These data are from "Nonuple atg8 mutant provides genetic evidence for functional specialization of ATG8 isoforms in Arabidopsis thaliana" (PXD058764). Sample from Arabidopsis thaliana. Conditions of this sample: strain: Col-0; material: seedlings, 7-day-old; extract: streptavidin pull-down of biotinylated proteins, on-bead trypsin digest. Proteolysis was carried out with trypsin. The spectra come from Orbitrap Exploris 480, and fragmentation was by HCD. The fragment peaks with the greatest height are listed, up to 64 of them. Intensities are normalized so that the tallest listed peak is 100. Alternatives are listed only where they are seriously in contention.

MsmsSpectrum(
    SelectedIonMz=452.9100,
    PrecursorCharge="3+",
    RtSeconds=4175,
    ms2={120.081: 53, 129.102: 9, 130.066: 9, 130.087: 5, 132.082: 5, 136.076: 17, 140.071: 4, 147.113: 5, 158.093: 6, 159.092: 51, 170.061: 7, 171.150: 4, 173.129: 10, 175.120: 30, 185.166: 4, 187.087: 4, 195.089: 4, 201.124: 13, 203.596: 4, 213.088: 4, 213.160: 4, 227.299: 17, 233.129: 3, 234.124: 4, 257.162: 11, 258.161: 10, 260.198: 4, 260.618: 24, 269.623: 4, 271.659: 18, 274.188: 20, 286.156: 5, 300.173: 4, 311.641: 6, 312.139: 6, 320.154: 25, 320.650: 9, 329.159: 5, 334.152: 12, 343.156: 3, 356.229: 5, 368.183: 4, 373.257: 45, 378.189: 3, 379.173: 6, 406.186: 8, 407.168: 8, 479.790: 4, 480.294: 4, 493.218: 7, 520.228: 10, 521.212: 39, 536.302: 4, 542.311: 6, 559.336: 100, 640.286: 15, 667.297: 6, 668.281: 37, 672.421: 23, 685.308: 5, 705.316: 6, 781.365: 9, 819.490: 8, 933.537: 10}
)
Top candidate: QTGHNFLWVVR (almost certain, 99%)
Modified residues: none | Molecular formula: C63H93N19O15 | Theoretical neutral mass: 1355.7099 Da | Error: -1.2 ppm | Explained intensity: 71% | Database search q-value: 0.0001 | Measured neutral mass: 1355.708 Da | Order not fixed by the main ion series: Q1-H4
What each peak is: 120.081 is F immonium | 158.093 is y1-NH3 | 159.092 is W immonium | 175.120 is y1 | 195.089 is internal-GH | 203.596 is b4-H2O²⁺ | 213.088 is b2-NH3 | 257.162 is y2-NH3 | 258.161 is internal-WV-CO | 260.618 is b5-H2O²⁺ | 269.623 is b5²⁺ | 271.659 is y4-NH3²⁺ | 274.188 is y2 | 286.156 is internal-WV | 300.173 is internal-LW | 334.152 is b6-H2O²⁺ | 343.156 is b6²⁺ | 356.229 is y3-NH3 | 373.257 is y3 | 406.186 is b4-H2O | 407.168 is b4-NH3 | 520.228 is b5-H2O | 521.212 is b5-NH3 | 542.311 is y4-NH3 | 559.336 is y4 | 667.297 is b6-H2O | 668.281 is b6-NH3 | 672.421 is y5 | 685.308 is b6 | 781.365 is b7-NH3 | 819.490 is y6 | 933.537 is y7